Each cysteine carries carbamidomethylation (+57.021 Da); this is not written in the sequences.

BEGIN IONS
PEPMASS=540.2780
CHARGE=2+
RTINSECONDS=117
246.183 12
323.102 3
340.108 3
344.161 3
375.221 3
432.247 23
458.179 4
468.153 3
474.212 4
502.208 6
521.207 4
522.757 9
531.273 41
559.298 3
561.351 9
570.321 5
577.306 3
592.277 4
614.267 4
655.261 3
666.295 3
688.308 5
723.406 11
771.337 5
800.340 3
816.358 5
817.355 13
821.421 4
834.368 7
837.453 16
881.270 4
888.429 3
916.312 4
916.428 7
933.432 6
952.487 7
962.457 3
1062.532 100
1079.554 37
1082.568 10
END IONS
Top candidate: QNNYKGEVK, probability 99%
Mods: none
Elemental formula: C46H74N14O16
Calculated monoisotopic mass: 1078.5407 Da
Precursor error: +0.7 ppm
Explained intensity: 48%
Bond coverage: 6 of 8
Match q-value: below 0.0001
Order not shown by the fragments: Q1-N2, Y4-K5
Identified fragments:
y2	246.183
b6-H2O++	344.161
y3	375.221
y4	432.247
b4-H2O	502.208
prec-H2O++	531.273
b6-NH3	688.308
y6	723.406
b7-H2O	816.358
b7-NH3	817.355
b7	834.368
y7	837.453
b8-NH3	916.428
b8	933.432
prec	1079.554

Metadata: Sampled organism(s): Flavobacterium johnsoniae. The protease used was trypsin. These spectra were measured on timsTOF Pro.